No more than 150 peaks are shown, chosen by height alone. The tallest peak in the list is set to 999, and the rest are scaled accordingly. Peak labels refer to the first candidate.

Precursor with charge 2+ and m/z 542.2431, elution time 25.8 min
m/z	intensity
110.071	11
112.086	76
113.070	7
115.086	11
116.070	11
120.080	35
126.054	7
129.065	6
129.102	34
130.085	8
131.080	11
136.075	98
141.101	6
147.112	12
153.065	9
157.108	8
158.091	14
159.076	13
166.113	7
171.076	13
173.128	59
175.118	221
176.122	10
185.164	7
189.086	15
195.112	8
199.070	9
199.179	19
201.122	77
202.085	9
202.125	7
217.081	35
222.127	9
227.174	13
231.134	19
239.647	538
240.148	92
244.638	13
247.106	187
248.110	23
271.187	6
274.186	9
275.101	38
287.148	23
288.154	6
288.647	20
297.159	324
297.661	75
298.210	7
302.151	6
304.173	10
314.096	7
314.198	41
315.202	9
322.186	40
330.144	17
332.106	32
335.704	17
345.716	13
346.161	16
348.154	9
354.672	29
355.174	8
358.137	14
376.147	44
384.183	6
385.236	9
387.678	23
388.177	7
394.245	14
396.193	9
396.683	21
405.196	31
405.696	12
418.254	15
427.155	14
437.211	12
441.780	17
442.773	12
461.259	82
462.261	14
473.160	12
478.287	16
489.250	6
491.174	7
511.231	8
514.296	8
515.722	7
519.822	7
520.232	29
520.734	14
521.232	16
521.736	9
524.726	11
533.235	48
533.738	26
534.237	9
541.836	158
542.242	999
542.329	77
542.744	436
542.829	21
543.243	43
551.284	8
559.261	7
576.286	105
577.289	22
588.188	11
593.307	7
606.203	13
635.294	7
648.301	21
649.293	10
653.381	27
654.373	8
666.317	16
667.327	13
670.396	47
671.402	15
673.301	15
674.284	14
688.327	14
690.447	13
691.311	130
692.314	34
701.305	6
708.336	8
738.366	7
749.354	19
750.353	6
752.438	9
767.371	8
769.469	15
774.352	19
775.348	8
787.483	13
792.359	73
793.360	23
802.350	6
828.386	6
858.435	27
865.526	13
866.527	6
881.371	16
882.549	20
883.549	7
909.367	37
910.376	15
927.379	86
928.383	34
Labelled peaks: 175.118 y1; 478.287 y3; 593.307 y4; 297.159 y4++; 708.336 y5; 354.672 y5++; 405.196 y6++; 275.101 b2; 376.147 b3; 491.174 b4; 606.203 b5; 909.367 b7; 157.108 y1-H2O; 158.091 y1-NH3; 461.259 y3-NH3; 576.286 y4-NH3; 288.647 y4-NH3++; 691.311 y5-NH3; 346.161 y5-NH3++; 792.359 y6-NH3; 396.193 y6-H2O++; 396.683 y6-NH3++; 358.137 b3-H2O; 473.160 b4-H2O; 588.188 b5-H2O; 247.106 a2; 348.154 a3; 881.371 a7; 533.235 prec-H2O++; 542.242 prec++; 189.086 TD-CO internal; 199.070 TD-H2O internal; 217.081 TD internal; 304.173 FR internal; 314.096 TDD-H2O internal; 332.106 TDD internal; 112.086 immonium R-NH3; 120.080 immonium F; 136.075 immonium Y; 176.122 y1 isotope; 248.110 a2 isotope; 297.661 y4++ isotope; 355.174 y5++ isotope; 405.696 y6++ isotope; 462.261 y3-NH3 isotope; 533.738 prec-H2O++ isotope; 534.237 prec-H2O++ 2nd isotope; 542.744 prec++ isotope; 543.243 prec++ 2nd isotope; 577.289 y4-NH3 isotope; 692.314 y5-NH3 isotope; 793.360 y6-NH3 isotope; 910.376 b7 isotope
Candidate: (pyro)-QYTDDFRR, probability 99%
Modified residues: cyclisation to pyroglutamate on the N-terminus
Formula: C47H66N14O16
Monoisotopic mass: 1082.4781 Da
Explained intensity: 61%
Backbone bonds with an ion: 5 of 7
Measured neutral mass: 1082.472 Da

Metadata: Protease for the digest: trypsin. Setup: Orbitrap Exploris 480, HCD.